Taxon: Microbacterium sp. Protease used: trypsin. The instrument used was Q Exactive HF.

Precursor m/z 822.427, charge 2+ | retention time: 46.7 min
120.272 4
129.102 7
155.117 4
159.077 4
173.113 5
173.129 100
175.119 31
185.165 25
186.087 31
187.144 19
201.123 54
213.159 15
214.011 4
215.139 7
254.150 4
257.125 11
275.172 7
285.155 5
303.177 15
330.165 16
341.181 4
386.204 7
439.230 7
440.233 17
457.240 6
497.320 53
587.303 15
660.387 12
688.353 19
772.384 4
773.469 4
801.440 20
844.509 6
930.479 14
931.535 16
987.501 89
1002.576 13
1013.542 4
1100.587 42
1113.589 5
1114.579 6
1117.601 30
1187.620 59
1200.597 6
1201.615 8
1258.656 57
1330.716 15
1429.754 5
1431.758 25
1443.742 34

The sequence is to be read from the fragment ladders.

Precursor: m/z 822.427; charge: 2+; neutral mass: 1642.839 Da.

y ions: C-terminus first, starting mass water plus a proton (19.018):
y1 175.119: +156.101 = R
y2 303.177: +128.058 = Q
y3 440.233: +137.056 = H
y4 587.303: +147.070 = F
y5 688.353: +101.050 = T
y6 801.440: +113.087 = L/I
y7 930.479: +129.039 = E
y8 987.501: +57.022 = G
y9 1100.587: +113.086 = L/I
y10 1187.620: +87.033 = S
y11 1258.656: +71.036 = A
y13 1443.742: +185.086 = perhaps A + N, or G + Q (order unknown)
The gap from the last y ion to the whole peptide (MH+) is 200.10, which corresponds to perhaps L/I + S, or T + V (order unknown)

b ions, from the N-terminus, starting at a proton (1.007):
b2 201.123: +200.116 = perhaps L/I + S, or T + V (order unknown)
b4 386.204: +185.081 = perhaps A + N, or G + Q (order unknown)
b5 457.240: +71.036 = A

Putting the steps together: [gap 200.116][gap 185.081]ASLGELTFHQR. This is not a full sequence. Leu and Ile weigh the same, so both are written L.

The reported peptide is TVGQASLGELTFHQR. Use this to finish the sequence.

200.116 Da is TV, whose residues add up to 200.116.
185.081 Da is GQ, whose residues add up to 185.080.
Whole peptide: calculated 1642.843 Da, measured 1642.839.

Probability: 99%
Labelled peaks: internal AS at 159.077, a2 at 173.129, y1 at 175.119, internal GQ at 186.087, internal LT-28 at 187.144, b2 at 201.123, internal LT at 215.139, internal GQA at 257.125, internal VGQ at 285.155, y2 at 303.177, b4 at 386.204, b5-18 at 439.230, y3 at 440.233, b5 at 457.240, y4 at 587.303, y5 at 688.353, y6 at 801.440, y7 at 930.479, y8 at 987.501, y9 at 1100.587, y10 at 1187.620, y11 at 1258.656, y13 at 1443.742
Likely also present: VLTGGVDASALYPPKR, 2+, precursor 822.46. Ions: b2 at 213.159, y4 at 497.320, y5 at 660.387, y6 at 773.469, y7 at 844.509, y8 at 931.535, y9 at 1002.576, y10 at 1117.601, y13 at 1330.716, y14 at 1431.758